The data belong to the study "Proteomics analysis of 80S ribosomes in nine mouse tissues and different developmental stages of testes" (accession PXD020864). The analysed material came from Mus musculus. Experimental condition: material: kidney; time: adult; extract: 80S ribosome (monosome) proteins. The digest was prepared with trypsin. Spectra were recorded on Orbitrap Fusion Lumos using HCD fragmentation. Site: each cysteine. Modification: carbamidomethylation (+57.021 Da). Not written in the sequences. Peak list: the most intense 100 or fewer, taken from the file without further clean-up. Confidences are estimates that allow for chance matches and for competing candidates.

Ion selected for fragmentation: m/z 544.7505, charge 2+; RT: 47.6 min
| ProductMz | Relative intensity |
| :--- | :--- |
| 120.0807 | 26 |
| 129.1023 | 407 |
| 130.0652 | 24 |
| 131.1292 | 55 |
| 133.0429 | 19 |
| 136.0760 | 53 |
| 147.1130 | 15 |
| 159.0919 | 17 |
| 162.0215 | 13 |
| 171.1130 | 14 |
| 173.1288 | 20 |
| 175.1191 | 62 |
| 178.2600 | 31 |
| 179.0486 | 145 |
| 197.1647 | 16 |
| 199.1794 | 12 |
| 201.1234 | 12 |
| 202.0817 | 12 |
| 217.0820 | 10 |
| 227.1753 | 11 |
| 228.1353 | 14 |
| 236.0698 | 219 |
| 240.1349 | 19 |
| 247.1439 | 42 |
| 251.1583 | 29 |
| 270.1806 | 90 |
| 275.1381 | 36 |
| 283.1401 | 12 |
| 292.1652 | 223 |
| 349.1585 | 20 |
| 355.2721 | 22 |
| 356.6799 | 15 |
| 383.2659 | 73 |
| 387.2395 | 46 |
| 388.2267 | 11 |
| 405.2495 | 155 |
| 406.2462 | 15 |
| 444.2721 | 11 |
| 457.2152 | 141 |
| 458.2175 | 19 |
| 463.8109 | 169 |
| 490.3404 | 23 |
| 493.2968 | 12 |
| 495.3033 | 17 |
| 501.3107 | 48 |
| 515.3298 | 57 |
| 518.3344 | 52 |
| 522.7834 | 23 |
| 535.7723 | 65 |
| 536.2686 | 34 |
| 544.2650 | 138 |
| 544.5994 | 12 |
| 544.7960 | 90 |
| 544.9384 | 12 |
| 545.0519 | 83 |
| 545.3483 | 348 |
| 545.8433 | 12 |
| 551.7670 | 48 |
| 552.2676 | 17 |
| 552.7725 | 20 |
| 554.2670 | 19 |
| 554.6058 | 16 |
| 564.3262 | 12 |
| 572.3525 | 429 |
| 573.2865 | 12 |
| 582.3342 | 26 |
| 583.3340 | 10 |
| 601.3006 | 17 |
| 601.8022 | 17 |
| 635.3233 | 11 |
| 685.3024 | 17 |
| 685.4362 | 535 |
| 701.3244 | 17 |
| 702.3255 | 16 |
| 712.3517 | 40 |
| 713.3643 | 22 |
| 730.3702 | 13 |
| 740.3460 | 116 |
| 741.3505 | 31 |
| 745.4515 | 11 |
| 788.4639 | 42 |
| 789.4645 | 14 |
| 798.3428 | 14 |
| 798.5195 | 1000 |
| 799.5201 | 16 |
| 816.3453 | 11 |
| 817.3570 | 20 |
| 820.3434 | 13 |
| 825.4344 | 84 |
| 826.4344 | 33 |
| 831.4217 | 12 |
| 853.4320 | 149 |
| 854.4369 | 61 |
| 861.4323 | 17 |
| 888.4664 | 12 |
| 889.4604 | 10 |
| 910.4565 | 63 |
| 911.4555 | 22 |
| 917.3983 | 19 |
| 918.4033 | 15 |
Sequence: NRADPWLGC, probability 0.99
Theoretical neutral mass: 1087.4869 Da
Intensity explained: 18%
Cleavages seen: 5 of 8
From protein: Small ribosomal subunit protein bS21m (Mrps21, P58059)
Residues: 79-87
Precursor neutral mass: 1087.486 Da
Labelled peaks: 133.0429 = immonium C(cam) | 159.0919 = immonium W | 179.0486 = y1 | 236.0698 = y2 | 457.2152 = b4 | 458.2175 = b4 isotope | 554.2670 = b5 | 712.3517 = a6 | 740.3460 = b6 | 741.3505 = b6 isotope | 825.4344 = a7 | 826.4344 = a7 isotope | 853.4320 = b7 | 854.4369 = b7 isotope | 910.4565 = b8 | 911.4555 = b8 isotope
Likely interfering peptide: YKLLGGLAVR [z=2] - 175.1191 = y1 | 292.1652 = b2 | 405.2495 = b3 | 515.3298 = y5 | 518.3344 = b4 | 572.3525 = y6 | 685.4362 = y7 | 798.5195 = y8